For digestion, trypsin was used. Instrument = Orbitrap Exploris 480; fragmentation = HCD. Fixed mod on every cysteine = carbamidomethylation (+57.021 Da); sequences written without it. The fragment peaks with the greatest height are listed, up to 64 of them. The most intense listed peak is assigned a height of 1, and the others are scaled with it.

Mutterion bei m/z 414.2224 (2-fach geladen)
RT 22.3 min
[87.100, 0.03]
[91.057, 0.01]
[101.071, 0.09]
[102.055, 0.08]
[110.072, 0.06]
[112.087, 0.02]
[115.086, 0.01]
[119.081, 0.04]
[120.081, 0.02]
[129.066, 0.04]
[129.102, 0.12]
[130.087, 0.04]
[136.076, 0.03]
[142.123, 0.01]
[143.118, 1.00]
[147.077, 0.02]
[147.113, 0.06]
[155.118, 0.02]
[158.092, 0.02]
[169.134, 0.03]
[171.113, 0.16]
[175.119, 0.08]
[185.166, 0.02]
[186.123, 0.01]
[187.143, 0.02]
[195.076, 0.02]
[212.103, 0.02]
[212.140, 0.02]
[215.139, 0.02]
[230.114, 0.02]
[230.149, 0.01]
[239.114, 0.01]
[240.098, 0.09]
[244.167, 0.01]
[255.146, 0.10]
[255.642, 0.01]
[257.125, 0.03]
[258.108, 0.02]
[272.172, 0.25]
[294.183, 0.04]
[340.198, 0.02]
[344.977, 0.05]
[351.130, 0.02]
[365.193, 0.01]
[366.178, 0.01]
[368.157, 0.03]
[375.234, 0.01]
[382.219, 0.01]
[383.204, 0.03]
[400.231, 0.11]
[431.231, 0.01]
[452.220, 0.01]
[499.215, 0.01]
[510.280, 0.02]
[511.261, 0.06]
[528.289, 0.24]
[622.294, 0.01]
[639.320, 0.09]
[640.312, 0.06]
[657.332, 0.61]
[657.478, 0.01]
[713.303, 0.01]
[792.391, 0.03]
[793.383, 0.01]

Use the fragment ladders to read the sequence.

Given a precursor m/z of 414.2224 and a charge of 2+, the neutral mass equals 826.430 Da.

y series read C-terminus first; origin at water plus a proton (19.018):
y1 175.119: +156.101 = R
y2 272.172: +97.053 = P
y3 400.231: +128.059 = Q
y4 528.289: +128.058 = Q
y5 657.332: +129.043 = E
From the last y ion to the intact peptide (MH+): 170.11 = maybe A + V, or G + L/I; order not shown

So far the sequence reads <170.11>EQQPR, with masses in place of the unread parts.

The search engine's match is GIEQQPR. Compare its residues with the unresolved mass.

Gap 170.11 -> GI (170.106)
Whole peptide: calculated 826.430 Da, measured 826.430.

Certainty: 98%
Peak identities: immonium Q at 101.071, immonium E at 102.055, immonium R-NH3 at 112.087, a2 at 143.118, y1-NH3 at 158.092, b2 at 171.113, y1 at 175.119, EQ-CO internal at 230.114, EQ-H2O internal at 240.098, y2-NH3 at 255.146, QQ internal at 257.125, EQ internal at 258.108, y2 at 272.172, y3-H2O at 382.219, y3-NH3 at 383.204, y3 at 400.231, y4-H2O at 510.280, y4-NH3 at 511.261, y4 at 528.289, y5-H2O at 639.320, y5-NH3 at 640.312, y5 at 657.332